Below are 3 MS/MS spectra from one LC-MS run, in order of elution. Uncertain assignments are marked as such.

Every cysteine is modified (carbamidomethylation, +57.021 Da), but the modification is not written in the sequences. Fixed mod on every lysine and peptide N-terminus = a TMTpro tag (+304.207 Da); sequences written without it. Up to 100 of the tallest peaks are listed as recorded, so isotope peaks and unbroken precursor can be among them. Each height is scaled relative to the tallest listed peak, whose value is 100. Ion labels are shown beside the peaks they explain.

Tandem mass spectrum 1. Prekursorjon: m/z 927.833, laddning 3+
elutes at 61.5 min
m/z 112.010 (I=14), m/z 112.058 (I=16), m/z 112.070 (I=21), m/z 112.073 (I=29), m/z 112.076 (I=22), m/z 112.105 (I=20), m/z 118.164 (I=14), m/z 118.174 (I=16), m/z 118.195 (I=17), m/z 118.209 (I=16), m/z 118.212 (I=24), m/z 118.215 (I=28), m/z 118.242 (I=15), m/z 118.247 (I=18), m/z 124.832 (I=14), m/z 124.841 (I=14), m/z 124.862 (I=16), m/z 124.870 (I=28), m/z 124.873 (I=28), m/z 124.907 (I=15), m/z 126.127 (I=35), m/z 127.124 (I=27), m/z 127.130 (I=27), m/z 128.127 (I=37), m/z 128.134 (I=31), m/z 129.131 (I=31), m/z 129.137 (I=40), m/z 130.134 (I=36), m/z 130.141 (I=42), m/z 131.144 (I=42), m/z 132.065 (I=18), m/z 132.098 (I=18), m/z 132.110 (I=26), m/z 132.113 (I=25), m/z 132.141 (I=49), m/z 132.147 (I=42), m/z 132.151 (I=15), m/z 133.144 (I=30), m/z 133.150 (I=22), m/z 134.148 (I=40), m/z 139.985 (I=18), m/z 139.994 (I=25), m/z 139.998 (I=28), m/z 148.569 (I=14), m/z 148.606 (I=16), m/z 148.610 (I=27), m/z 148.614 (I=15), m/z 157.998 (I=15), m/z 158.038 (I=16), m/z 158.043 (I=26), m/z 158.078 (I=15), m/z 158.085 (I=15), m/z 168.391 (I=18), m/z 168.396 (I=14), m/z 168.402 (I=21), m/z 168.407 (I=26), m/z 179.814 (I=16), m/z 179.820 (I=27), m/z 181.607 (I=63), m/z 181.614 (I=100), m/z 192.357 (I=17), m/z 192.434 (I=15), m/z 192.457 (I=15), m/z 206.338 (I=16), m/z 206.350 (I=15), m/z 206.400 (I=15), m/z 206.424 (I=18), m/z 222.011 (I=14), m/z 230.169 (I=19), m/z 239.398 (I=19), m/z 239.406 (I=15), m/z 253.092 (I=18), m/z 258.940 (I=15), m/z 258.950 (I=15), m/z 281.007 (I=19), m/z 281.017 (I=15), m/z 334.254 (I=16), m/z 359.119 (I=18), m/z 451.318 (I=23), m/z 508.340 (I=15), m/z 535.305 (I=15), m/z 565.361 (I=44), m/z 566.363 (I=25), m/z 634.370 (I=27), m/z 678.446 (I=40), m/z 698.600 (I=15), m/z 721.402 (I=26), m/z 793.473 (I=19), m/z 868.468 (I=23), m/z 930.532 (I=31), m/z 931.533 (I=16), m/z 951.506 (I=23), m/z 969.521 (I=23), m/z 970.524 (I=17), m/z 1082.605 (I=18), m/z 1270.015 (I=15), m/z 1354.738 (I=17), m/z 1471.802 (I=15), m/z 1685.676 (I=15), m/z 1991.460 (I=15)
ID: no reliable match
Observed mass: 2780.477 Da

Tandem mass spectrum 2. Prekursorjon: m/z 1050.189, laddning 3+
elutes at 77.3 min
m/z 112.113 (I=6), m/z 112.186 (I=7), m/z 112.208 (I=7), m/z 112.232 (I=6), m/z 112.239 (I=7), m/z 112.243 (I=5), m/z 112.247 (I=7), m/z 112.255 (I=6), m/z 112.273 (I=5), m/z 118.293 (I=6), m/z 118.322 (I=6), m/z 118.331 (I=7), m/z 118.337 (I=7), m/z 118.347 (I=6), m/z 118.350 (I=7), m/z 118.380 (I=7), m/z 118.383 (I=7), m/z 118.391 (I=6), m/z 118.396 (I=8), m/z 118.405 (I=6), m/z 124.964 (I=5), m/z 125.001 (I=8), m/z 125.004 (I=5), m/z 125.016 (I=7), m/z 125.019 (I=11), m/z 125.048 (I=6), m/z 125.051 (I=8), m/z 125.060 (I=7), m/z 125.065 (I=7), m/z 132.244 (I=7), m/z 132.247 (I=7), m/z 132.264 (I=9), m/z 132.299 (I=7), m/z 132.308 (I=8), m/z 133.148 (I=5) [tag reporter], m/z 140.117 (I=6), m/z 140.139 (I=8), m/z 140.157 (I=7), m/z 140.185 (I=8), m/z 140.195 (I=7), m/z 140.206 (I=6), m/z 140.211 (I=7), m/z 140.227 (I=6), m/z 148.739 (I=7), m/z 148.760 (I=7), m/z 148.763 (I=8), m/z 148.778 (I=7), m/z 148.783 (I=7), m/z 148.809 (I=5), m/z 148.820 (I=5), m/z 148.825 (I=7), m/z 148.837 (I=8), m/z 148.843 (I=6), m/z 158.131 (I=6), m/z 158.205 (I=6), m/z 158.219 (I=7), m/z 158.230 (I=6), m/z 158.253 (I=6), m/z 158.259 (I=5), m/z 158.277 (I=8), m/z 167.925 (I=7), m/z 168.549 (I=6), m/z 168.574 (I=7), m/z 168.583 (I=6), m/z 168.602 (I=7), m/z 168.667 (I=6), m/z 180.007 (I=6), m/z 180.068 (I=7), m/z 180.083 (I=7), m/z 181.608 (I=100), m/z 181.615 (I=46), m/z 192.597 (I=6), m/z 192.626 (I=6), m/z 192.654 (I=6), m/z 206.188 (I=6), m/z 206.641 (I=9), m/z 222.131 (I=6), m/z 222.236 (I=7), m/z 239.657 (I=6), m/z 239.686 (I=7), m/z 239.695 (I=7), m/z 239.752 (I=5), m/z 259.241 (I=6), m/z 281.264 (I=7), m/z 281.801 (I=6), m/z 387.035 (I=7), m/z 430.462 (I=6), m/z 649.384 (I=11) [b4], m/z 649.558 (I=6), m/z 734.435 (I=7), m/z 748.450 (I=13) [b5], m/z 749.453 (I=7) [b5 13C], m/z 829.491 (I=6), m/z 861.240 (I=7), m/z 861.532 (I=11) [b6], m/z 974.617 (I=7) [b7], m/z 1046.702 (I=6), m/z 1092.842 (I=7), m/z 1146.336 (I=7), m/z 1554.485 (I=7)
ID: GTSVVLICPQDGM[+15.9949]EAIPNPFIQQQDA - uncertain
Observed mass: 3147.545 Da

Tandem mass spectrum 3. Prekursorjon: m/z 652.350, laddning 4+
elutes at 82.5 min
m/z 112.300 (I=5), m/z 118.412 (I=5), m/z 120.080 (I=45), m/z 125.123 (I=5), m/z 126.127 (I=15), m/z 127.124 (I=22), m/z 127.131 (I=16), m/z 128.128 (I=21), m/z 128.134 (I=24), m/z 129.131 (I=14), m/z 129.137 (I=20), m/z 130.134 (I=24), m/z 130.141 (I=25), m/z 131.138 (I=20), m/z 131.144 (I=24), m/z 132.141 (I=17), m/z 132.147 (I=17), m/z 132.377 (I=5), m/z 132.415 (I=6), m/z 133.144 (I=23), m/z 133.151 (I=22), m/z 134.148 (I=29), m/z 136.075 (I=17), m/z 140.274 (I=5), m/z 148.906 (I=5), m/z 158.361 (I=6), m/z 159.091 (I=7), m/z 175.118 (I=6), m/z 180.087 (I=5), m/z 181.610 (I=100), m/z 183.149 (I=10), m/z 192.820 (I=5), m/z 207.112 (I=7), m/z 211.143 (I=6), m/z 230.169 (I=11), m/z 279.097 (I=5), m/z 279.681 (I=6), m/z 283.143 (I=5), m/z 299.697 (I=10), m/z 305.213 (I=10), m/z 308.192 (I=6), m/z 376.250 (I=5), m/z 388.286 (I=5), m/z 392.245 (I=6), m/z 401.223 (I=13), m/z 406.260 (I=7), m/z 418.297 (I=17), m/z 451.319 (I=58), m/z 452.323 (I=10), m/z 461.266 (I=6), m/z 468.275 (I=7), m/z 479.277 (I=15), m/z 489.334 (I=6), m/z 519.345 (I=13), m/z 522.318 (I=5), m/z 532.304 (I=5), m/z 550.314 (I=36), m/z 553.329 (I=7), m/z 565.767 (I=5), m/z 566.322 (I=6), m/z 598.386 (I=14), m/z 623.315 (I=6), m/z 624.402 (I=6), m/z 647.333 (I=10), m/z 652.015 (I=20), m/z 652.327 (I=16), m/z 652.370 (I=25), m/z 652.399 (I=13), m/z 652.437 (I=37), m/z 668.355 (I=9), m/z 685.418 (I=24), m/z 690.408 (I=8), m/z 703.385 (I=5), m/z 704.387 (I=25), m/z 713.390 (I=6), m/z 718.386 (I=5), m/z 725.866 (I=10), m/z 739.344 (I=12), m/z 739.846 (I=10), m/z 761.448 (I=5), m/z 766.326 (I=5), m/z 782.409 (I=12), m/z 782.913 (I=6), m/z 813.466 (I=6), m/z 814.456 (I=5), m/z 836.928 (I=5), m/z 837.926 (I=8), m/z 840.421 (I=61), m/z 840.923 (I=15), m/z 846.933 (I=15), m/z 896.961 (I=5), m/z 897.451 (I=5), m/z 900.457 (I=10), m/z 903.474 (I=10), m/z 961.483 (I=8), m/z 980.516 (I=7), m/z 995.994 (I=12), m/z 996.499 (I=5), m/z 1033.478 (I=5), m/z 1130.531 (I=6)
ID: unidentified
Observed mass: 2605.371 Da

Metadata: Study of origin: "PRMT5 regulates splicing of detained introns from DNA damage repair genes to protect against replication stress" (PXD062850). The sample was taken from Homo sapiens. Urea lysis, reduction and alkylation, chloroform-methanol precipitation, LysC/trypsin digestion, TMT labelling, basic pH reversed-phase fractionation (96 concatenated to 24, 12 analysed), LC-MS/MS on Orbitrap Eclipse. Sample conditions: material: Merkel cell carcinoma cells. The proteins had been digested by trypsin. MS2 spectra: HCD, acquired on Orbitrap Eclipse.